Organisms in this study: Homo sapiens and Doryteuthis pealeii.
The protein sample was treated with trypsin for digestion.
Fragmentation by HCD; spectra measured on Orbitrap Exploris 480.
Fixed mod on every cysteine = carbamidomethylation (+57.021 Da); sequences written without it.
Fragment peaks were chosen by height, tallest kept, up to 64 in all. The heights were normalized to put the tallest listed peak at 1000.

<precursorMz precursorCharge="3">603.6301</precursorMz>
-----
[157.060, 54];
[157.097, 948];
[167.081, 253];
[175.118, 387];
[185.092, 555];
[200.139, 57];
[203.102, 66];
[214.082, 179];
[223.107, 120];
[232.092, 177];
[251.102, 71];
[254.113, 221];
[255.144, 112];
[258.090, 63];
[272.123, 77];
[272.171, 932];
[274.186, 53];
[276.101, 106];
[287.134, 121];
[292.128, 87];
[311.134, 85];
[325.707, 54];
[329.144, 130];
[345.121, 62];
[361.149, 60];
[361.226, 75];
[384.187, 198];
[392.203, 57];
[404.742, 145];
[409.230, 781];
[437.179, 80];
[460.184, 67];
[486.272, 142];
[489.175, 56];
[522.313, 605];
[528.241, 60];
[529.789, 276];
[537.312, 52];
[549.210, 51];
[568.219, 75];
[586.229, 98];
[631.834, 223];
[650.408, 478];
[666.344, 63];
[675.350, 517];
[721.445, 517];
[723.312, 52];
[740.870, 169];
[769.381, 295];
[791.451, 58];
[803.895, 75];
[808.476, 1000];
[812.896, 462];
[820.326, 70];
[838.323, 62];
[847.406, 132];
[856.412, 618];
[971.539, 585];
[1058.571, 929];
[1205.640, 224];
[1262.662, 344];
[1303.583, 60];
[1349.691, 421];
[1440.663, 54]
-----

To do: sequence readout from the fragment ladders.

Precursor neutral mass is 1807.868 Da (m/z 603.6301, charge state 3+).

y series, reading in from the C-terminus, initial value water plus a proton (19.018):
y1 175.118: +156.100 = R
y2 272.171: +97.053 = P
y3 409.230: +137.059 = H
y4 522.313: +113.083 = L/I
y5 650.408: +128.095 = K
y6 721.445: +71.037 = A
y7 808.476: +87.031 = S
y8 971.539: +163.063 = Y
y9 1058.571: +87.032 = S
y10 1205.640: +147.069 = F
y11 1262.662: +57.022 = G
y12 1349.691: +87.029 = S
Last y -> MH+ (whole peptide): 459.18 = unidentified residues

b series (read from the N-terminus; start 1.007, a proton):
b2 185.092: +184.085 = a gap that fits P + S (order open)
b3 272.123: +87.031 = S
b4 329.144: +57.021 = G
b5 460.184: +131.040 = M

Result: (184.085 Da)SGMSGFSYSAKLHPR, incomplete where a mass is shown. Any L could be I.

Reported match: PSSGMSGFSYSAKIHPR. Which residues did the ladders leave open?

- PS: calculated 184.085, observed 184.085
Total: 1807.868 Da calculated, 1807.868 Da from the precursor.

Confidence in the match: 99%
Fragment matches: 157.10 = a2; 167.08 = b2-H2O; 175.12 = y1; 185.09 = b2; 200.14 = internal AK; 214.08 = internal SSG-H2O; 223.11 = internal SY-CO; 232.09 = internal SSG; 251.10 = internal SY; 254.11 = b3-H2O; 255.14 = y2-NH3; 258.09 = internal SGM-H2O; 272.12 = b3; 272.17 = y2; 276.10 = internal SGM; 292.13 = internal SGF; 311.13 = b4-H2O; 325.71 = y5^2; 329.14 = b4; 361.23 = y6^2; 392.20 = y3-NH3; 404.74 = y7^2; 409.23 = y3; 460.18 = b5; 486.27 = y8^2; 522.31 = y4; 529.79 = y9^2; 586.23 = b7-H2O; 631.83 = y11^2; 650.41 = y5; 666.34 = y12-H2O^2; 675.35 = y12^2; 721.45 = y6; 740.87 = y13^2; 769.38 = y14^2; 791.45 = y7-NH3; 803.90 = y15-H2O^2; 808.48 = y7; 812.90 = y15^2; 820.33 = b9-H2O; 847.41 = y16-H2O^2; 856.41 = y16^2; 971.54 = y8; 1058.57 = y9; 1205.64 = y10; 1262.66 = y11; 1349.69 = y12